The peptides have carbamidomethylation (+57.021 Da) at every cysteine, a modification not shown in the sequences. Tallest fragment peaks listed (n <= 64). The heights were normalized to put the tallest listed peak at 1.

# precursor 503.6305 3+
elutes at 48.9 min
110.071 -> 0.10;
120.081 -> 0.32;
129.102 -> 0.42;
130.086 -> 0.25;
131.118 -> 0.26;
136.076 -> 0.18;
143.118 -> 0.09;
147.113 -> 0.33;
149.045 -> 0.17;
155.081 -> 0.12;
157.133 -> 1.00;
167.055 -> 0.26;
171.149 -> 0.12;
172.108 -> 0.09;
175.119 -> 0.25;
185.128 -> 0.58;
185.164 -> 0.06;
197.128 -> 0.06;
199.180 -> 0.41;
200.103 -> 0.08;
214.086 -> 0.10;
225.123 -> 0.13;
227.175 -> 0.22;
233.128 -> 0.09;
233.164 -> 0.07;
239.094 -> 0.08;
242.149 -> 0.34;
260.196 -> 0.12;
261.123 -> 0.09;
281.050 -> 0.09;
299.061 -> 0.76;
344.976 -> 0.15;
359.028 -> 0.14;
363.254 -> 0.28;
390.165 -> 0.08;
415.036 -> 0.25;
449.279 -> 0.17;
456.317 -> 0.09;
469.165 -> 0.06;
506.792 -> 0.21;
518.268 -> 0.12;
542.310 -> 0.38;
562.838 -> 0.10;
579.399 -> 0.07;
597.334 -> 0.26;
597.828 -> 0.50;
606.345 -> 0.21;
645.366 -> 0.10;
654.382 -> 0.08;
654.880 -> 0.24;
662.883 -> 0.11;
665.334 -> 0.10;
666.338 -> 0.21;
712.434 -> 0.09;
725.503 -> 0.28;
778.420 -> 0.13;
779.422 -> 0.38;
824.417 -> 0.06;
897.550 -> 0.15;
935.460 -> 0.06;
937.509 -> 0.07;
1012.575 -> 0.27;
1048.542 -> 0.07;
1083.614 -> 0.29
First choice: ALLQADGDLRPVLK
Chance of being right: 0.99
PTMs: none
Molecular formula: C67H117N19O20
Calculated mass: 1507.8722 Da
Mass error: -1.7 ppm
Backbone bonds with an ion: 9 of 13
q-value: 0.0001
Peak identities:
* 157.133 = a2
* 185.128 = b2
* 597.828 = y11-17^2+
* 129.102 = y1-18
* 199.180 = internal LL-28
* 542.310 = y10^2+
* 242.149 = internal LQ
* 147.113 = y1
* 1083.614 = y10
* 725.503 = y6
* 363.254 = y6^2+
* 1012.575 = y9
* 597.334 = y11-18^2+
* 130.086 = y1-17
* 227.175 = internal LL
* 506.792 = y9^2+
* 606.345 = y11^2+
* 449.279 = y8^2+
* 897.550 = y8
* 260.196 = y2
* 662.883 = y12^2+
* 172.108 = internal QA-28
* 456.317 = y4
* 200.103 = internal QA
* 197.128 = internal PV

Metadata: Organism of origin: Moorella thermoacetica ATCC 39073. Conditions of this sample: strain: ATCC 39073; material: spores; treatment: sporulation at 55 °C; medium: meat liver agar; extract: total spore protein extract. Protease for the digest: trypsin. Acquisition details: instrument Exactive Plus, fragmentation HCD.